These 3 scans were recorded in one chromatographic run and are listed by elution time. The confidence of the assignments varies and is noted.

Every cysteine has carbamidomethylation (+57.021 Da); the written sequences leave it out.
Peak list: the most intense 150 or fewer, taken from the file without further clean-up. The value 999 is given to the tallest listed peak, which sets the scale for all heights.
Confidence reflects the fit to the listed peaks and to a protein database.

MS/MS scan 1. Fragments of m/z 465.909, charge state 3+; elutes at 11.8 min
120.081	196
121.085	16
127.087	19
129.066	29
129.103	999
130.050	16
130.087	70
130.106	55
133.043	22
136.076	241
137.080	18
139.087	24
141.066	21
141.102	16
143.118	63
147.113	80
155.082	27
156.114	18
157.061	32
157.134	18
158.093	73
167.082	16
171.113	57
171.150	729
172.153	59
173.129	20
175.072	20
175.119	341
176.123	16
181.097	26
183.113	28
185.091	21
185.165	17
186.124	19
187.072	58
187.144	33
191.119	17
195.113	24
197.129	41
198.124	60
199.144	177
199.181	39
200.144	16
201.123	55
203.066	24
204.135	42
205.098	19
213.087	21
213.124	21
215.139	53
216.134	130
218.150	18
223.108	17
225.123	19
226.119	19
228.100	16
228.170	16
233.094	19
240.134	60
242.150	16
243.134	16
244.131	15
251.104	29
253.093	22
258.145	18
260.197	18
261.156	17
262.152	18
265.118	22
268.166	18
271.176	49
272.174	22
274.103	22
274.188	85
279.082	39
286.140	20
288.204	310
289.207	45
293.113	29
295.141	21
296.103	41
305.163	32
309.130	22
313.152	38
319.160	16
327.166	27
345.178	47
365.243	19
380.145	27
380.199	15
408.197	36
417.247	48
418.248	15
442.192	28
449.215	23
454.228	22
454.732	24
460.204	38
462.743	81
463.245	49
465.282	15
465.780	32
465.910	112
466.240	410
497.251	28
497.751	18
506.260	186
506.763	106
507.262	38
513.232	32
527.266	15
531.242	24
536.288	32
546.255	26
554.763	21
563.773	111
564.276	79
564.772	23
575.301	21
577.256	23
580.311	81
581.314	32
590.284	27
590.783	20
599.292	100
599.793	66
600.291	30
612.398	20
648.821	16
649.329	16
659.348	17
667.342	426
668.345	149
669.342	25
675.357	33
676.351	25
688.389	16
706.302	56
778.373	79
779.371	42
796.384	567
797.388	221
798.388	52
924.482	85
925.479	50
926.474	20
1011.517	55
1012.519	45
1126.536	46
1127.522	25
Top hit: VVAN[Deamidated]SKESYELR, very strong
Matched intensity: 63%
What each peak is: {"175.119": "y1", "288.204": "y2", "417.247": "y3", "580.311": "y4", "667.342": "y5", "796.384": "y6", "924.482": "y7", "462.743": "y7^2", "1011.517": "y8", "506.260": "y8^2", "1126.536": "y9", "563.773": "y9^2", "599.292": "y10^2", "648.821": "y11^2", "199.144": "b2", "554.763": "b10^2", "158.093": "y1-NH3", "271.176": "y2-NH3", "649.329": "y5-H2O", "778.373": "y6-H2O", "497.251": "y8-H2O^2", "590.284": "y10-H2O^2", "454.228": "b5-H2O", "546.255": "b10-NH3^2", "171.150": "a2", "465.910": "parent^3", "143.118": "int VA-CO", "171.113": "int VA", "175.072": "int N[Deamidated]S-CO", "187.072": "int AN[Deamidated]", "198.124": "int SK-H2O", "203.066": "int N[Deamidated]S", "215.139": "int EL-CO", "216.134": "int SK", "223.108": "int SY-CO", "225.123": "int EL-H2O", "233.094": "int SY-H2O", "240.134": "int KE-H2O", "243.134": "int EL", "251.104": "int SY", "258.145": "int KE", "265.118": "int YE-CO", "274.103": "int AN[Deamidated]S", "286.140": "int VAN[Deamidated]", "293.113": "int YE", "327.166": "int SKE-H2O", "345.178": "int SKE", "380.145": "int ESY", "460.204": "int N[Deamidated]SKE", "136.076": "immonium Y", "137.080": "immonium Y+i", "172.153": "a2+i", "176.123": "y1+i", "289.207": "y2+i", "418.248": "y3+i", "463.245": "y7^2+i", "497.751": "y8-H2O^2+i", "506.763": "y8^2+i", "507.262": "y8^2+2i", "564.276": "y9^2+i", "581.314": "y4+i", "590.783": "y10-H2O^2+i", "599.793": "y10^2+i", "600.291": "y10^2+2i", "668.345": "y5+i", "669.342": "y5+2i", "779.371": "y6-H2O+i", "797.388": "y6+i", "798.388": "y6+2i", "925.479": "y7+i", "1012.519": "y8+i"}

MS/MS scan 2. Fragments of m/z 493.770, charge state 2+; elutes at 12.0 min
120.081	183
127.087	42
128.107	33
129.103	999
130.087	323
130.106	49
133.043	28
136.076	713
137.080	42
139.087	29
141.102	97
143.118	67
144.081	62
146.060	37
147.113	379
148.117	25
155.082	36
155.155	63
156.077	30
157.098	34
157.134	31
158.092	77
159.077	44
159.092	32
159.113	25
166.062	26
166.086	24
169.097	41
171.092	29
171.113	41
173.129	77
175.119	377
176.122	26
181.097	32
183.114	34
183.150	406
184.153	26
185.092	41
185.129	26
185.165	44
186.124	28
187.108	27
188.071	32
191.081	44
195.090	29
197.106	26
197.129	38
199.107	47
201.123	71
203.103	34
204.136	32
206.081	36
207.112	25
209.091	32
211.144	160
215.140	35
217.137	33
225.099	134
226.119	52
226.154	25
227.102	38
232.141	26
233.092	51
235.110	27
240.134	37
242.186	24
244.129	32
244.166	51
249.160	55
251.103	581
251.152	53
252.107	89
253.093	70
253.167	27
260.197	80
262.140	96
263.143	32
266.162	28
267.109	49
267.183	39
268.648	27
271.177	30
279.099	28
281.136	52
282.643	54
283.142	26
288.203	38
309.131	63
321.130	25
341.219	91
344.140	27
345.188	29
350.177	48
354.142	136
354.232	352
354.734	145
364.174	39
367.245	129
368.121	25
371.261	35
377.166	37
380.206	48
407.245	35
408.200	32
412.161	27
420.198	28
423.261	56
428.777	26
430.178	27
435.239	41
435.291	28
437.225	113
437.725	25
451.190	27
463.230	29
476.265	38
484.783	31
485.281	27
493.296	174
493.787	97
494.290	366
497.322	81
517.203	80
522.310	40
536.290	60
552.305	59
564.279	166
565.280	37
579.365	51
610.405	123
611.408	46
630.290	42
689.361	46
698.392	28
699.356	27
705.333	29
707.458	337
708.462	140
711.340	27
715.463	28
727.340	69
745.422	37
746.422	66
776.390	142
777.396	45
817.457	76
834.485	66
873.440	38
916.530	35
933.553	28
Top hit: unknown

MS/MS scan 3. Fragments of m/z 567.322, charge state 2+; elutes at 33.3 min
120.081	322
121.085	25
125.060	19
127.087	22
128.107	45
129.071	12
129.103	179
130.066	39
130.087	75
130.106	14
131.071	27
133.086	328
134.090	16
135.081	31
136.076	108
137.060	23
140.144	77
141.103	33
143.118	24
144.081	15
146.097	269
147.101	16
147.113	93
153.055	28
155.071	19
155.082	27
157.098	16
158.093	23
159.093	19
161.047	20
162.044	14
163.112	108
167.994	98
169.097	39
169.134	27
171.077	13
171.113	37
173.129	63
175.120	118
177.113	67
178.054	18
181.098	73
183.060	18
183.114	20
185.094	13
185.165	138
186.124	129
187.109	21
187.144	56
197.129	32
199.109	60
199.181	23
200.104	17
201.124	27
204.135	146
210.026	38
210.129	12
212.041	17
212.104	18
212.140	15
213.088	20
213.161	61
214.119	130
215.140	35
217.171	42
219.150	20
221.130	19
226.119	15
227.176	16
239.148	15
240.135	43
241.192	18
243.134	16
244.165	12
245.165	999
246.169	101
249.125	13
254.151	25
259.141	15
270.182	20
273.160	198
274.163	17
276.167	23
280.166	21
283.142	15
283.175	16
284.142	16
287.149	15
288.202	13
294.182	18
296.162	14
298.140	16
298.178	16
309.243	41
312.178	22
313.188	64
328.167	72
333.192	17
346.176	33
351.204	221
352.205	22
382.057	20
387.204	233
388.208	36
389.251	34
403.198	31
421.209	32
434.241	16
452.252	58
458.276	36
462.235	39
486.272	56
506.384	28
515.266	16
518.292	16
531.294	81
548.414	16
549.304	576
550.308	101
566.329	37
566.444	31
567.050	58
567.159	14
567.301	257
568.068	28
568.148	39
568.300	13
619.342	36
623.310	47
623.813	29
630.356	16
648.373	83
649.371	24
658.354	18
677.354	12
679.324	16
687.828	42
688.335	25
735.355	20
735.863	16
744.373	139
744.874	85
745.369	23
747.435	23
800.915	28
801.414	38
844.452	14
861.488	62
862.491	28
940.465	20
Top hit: [Delta:H(2)C(2)]-FVNVVPTFGK, strong
Matched intensity: 57%
What each peak is: {"147.113": "y1", "204.135": "y2", "351.204": "y3", "452.252": "y4", "549.304": "y5", "648.373": "y6", "747.435": "y7", "861.488": "y8", "273.160": "b2", "387.204": "b3", "486.272": "b4", "129.103": "y1-H2O", "130.087": "y1-NH3", "186.124": "y2-H2O", "187.109": "y2-NH3", "333.192": "y3-H2O", "434.241": "y4-H2O", "531.294": "y5-H2O", "630.356": "y6-H2O", "844.452": "y8-NH3", "146.097": "a1", "245.165": "a2", "458.276": "a4", "169.134": "int VP-CO", "171.113": "int PT-CO", "181.098": "int PT-H2O", "197.129": "int VP", "199.109": "int PT", "214.119": "int VN", "221.130": "int TF-CO", "249.125": "int TF", "280.166": "int VPT-H2O", "298.178": "int VPT", "313.188": "int VNV", "328.167": "int PTF-H2O", "346.176": "int PTF", "403.198": "int PTFG", "120.081": "immonium F", "121.085": "immonium F+i", "130.106": "y1-H2O+i", "147.101": "a1+i", "246.169": "a2+i", "274.163": "b2+i", "352.205": "y3+i", "388.208": "b3+i", "550.308": "y5+i", "649.371": "y6+i", "862.491": "y8+i"}

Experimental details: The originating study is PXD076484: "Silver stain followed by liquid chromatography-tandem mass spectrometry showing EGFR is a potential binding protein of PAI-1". organism=Homo sapiens. Digestion protease: trypsin. Acquired on Q Exactive Plus with HCD.